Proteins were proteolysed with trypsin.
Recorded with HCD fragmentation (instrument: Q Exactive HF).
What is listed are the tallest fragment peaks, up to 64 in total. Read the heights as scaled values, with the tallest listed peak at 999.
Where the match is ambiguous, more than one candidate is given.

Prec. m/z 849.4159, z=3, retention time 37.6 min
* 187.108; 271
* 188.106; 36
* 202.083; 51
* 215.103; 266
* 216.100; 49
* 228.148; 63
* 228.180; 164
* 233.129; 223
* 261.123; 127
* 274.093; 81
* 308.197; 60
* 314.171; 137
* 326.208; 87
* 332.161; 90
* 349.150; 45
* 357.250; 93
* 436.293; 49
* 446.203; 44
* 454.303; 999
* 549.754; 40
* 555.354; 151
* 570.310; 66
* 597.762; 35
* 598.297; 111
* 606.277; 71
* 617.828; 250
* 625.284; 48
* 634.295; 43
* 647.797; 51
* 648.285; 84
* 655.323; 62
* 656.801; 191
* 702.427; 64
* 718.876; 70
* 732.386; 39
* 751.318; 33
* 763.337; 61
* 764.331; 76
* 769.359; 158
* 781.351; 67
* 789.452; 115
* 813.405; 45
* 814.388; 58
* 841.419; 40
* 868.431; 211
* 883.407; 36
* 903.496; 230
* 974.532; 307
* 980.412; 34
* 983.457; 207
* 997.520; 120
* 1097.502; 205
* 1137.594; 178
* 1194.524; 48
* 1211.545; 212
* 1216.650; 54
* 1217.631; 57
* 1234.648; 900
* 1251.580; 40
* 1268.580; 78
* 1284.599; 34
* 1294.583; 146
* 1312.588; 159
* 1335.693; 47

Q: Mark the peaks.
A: 357.25 [y3 +PIK], 454.30 [y4 +P], 555.35 [y5 +T], 702.43 [y6 +F], 789.45 [y7 +S], 903.50 [y8 +N], 974.53 [y9 +A], 1137.59 [y10 +Y], 1234.65 [y11 +P], 617.83 [y11++], 1335.69 [y12 +T], 215.10 [b2 +DV], 314.17 [b3 +V], 598.30 [b5 +FH], 655.32 [b6 +G], 769.36 [b7 +N], 868.43 [b8 +V], 983.46 [b9 +D], 1097.50 [b10 +N], 1211.55 [b11 +N], 606.28 [b11++], 1312.59 [b12 +T], 656.80 [b12++], 436.29 [y4-H2O], 1217.63 [y11-NH3], 1194.52 [b11-NH3], 597.76 [b11-NH3++], 1294.58 [b12-H2O], 647.80 [b12-H2O++], 648.29 [b12-NH3++], 187.11 [a2], 1284.60 [a12], 202.08 [internal-NS], 216.10 [internal-NT], 233.13 [internal-PY-CO], 261.12 [internal-PY], 308.20 [internal-PPI], 332.16 [internal-PYA], 349.15 [internal-YAN], 446.20 [internal-PYAN]

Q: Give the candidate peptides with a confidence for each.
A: DVVFHGNVDNNTPYANSFTPPIK
Estimated probability: 99%
Other candidates: none

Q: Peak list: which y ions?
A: y3, y4, y5, y6, y7, y8, y9, y10, y11 and y12.

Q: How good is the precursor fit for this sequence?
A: Taking 849.4152 as the calculated m/z, the error equals +0.8 ppm.

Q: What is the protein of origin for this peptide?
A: EGF-like repeat and discoidin I-like domain-containing protein 3 (EDIL3, F6VKK6), residues 269 to 291.

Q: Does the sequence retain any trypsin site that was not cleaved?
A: The peptide contains none.